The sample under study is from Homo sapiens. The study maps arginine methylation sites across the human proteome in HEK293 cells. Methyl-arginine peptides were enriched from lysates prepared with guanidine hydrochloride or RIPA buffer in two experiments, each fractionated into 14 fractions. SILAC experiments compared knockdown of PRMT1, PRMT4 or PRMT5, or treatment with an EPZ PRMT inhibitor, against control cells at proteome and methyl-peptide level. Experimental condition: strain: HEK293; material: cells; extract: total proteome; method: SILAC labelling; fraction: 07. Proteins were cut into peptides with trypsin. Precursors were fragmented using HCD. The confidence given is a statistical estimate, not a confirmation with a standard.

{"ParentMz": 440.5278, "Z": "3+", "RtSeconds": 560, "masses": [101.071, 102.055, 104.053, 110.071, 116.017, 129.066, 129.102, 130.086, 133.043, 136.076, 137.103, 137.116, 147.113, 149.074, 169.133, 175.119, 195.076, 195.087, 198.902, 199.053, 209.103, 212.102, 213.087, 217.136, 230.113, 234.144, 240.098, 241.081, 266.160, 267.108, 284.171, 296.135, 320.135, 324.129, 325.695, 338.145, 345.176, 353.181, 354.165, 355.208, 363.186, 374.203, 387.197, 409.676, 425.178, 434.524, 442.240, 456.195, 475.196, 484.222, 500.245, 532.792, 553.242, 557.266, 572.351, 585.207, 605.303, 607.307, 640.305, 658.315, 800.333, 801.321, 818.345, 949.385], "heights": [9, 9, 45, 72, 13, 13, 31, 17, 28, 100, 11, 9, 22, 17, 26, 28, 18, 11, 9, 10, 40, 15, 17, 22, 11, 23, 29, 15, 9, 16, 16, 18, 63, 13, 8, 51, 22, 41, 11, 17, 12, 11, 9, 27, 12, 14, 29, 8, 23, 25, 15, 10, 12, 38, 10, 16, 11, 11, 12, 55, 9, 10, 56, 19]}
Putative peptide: QEIMC[Carbamidomethyl]TGHESK - 99%
Modifications: carbamidomethylation on C5; Chemical formula: C52H86N16O20S2; Calculated monoisotopic mass: 1318.5646 Da; Mass error: -2.3 ppm; Explained intensity: 55%; Bonds covered: 8 of 10; Source protein: Constitutive coactivator of peroxisome proliferator-activated receptor gamma (FAM120B, Q96EK7); Taxon: Homo sapiens; Measured neutral mass: 1318.562 Da; Order taken from the database: Q1-I3
Peak assignments: a1 = 101.07, immonium E = 102.06, immonium M = 104.05, immonium H = 110.07, y1-H2O = 129.10, y1-NH3 = 130.09, immonium C(cam) = 133.04, y1 = 147.11, int(GH) = 195.09, a2 = 230.11, y2 = 234.14, b2-H2O = 240.10, b2-NH3 = 241.08, int(HE) = 267.11, int(TGH) = 296.14, int(GHE) = 324.13, y3-H2O = 345.18, b3-H2O = 353.18, b3-NH3 = 354.17, y3 = 363.19, y7++ = 409.68, int(TGHE) = 425.18, precursor-H2O+++ = 434.52, y8++ = 475.20, b4-H2O = 484.22, y4 = 500.25, y5 = 557.27, y6-H2O = 640.31, y6 = 658.32, y7-H2O = 800.33, y7-NH3 = 801.32, y7 = 818.35, y8 = 949.39